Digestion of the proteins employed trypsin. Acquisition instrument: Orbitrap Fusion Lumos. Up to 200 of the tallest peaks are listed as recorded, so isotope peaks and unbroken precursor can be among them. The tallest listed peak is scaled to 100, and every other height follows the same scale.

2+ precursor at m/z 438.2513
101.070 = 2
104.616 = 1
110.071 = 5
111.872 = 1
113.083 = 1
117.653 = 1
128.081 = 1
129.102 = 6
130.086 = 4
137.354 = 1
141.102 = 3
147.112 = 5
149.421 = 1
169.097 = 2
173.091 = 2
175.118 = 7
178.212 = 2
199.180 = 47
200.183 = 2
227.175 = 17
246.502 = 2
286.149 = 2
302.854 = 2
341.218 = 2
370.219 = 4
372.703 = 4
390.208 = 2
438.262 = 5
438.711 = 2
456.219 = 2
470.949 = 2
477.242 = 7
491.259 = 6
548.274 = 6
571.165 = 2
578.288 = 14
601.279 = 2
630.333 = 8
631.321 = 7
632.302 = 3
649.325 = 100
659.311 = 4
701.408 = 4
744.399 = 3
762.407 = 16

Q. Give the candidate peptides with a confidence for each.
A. ILTASQSR 99%

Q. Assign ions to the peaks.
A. 101.070: imm. Q | 173.091: TA internal | 175.118: y1 | 199.180: a2 | 200.183: a2 isotope | 227.175: b2 | 372.703: y7-H2O^2 | 390.208: y3 | 477.242: y4 | 548.274: y5 | 632.302: y6-NH3 | 649.325: y6 | 744.399: y7-H2O | 762.407: y7

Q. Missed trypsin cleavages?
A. Zero.

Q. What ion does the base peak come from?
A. The peak at m/z 649.325 is assigned to y6, which represents the last 6 residues (TASQSR), charge 1+.

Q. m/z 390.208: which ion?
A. Ion y3 is the peak at m/z 390.208: the last 3 residues (QSR), charge 1+.